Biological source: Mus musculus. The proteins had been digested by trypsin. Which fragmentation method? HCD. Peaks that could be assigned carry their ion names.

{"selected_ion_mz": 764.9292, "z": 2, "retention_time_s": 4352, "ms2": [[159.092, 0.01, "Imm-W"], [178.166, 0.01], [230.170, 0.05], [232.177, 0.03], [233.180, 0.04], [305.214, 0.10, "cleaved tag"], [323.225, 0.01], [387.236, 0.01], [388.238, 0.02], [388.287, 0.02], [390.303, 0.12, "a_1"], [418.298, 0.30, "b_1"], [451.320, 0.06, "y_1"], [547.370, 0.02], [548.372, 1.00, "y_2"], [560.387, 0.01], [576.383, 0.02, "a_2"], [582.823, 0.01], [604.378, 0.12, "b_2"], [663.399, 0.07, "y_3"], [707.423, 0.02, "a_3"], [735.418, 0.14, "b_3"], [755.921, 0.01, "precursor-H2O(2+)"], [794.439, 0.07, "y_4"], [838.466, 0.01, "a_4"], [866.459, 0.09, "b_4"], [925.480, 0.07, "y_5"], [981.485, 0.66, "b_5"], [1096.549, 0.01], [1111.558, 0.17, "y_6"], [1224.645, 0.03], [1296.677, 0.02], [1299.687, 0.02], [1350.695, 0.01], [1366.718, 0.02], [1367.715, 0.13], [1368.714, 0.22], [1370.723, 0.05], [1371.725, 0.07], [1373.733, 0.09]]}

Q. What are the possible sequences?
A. (+304.21)-IWMMDPK(+304.21)
ID confidence: 0.99

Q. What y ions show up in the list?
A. y1, y2, y3, y4, y5 and y6.